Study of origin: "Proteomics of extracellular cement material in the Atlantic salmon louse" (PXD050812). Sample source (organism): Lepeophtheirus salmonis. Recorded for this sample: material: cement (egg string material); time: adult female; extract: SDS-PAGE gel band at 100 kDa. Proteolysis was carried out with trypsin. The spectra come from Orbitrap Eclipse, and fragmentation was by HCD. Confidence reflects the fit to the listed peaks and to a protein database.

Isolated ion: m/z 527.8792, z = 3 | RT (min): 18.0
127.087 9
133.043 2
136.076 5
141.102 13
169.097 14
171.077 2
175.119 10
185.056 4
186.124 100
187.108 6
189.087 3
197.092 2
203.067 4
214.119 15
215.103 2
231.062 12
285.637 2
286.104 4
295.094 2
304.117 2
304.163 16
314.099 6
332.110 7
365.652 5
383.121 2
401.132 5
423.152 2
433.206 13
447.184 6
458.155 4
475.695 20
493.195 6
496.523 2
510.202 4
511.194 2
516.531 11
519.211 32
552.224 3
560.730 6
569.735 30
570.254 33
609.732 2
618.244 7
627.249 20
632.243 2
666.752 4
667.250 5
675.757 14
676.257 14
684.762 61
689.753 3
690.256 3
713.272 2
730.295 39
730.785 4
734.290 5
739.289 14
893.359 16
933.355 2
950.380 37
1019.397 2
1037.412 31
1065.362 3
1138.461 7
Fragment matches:
| m/z | ion |
|---|---|
| 133.04 | imm C(cam) |
| 136.08 | imm Y |
| 171.08 | int(TS-H2O) |
| 175.12 | y1 |
| 186.12 | a2 |
| 187.11 | int(VD-CO) |
| 189.09 | int(TS) |
| 197.09 | b2-NH3 |
| 203.07 | int(DD-CO) |
| 214.12 | b2 |
| 215.10 | int(VD) |
| 231.06 | int(DD) |
| 285.64 | y4^2+ |
| 286.10 | int(DTS-H2O) |
| 304.12 | int(DTS) |
| 304.16 | y2 |
| 314.10 | int(DDT-H2O) |
| 332.11 | int(DDT) |
| 365.65 | y5^2+ |
| 433.21 | y3 |
| 447.18 | y6^2+ |
| 475.70 | y7^2+ |
| 510.20 | y8-H2O^2+ |
| 519.21 | y8^2+ |
| 560.73 | y9-H2O^2+ |
| 569.74 | y9^2+ |
| 618.24 | y10-H2O^2+ |
| 627.25 | y10^2+ |
| 675.76 | y11-H2O^2+ |
| 676.26 | y11-H2O^2+ M+1 |
| 684.76 | y11^2+ |
| 713.27 | y5-NH3 |
| 730.30 | y5 |
| 734.29 | y12^2+ |
| 893.36 | y6 |
| 933.36 | y7-NH3 |
| 950.38 | y7 |
| 1019.40 | y8-H2O |
| 1037.41 | y8 |
| 1138.46 | y9 |
Peptide: NVDDTSGYC[Carbamidomethyl]HEER
Posterior probability: 99%
PTMs: carbamidomethylation on C9
Formula: C62H92N20O27S
Monoisotopic mass: 1580.6161 Da
Error: -0.2 ppm
Share of listed intensity explained: 79%
Bonds covered: 12 of 12
Observed mass: 1580.616 Da
Order not fixed by the main ion series: none